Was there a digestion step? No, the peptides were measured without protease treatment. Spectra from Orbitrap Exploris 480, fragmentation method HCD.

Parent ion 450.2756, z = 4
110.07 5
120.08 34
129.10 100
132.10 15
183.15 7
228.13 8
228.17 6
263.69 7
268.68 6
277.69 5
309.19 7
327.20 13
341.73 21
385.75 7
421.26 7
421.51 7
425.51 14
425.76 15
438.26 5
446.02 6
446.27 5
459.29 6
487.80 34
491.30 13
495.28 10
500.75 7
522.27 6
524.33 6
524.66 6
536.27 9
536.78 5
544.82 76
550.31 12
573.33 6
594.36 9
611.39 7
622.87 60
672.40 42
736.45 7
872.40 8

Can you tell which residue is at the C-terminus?
Valine, i.e. V.

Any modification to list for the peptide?
Yes, record acetylation on the N-terminus.

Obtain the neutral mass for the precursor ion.
Using (m/z − 1.00728) × 4, the mass is 1797.073 Da.

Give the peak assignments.
385.75 y7++
459.29 y8++
487.80 y9++
544.82 y10++
594.36 y11++
622.87 y12++
672.40 y13++
736.45 y14++
491.30 y14+++
524.33 y15+++
228.13 b2+
327.20 b3+
277.69 b5++
611.39 b6+
309.19 b3-H2O+
268.68 b5-H2O++
446.02 precursor-NH3++++
228.17 internal KV
120.08 imm. F
446.27 precursor-NH3++++ isotope

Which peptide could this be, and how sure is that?
(ac)-GKVKVGVNGFGRIGRLV
Conf.: 99%
Other candidates: none close

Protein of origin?
Glyceraldehyde-3-phosphate dehydrogenase (GAPDH, P04406, Homo sapiens), residues 2 to 18.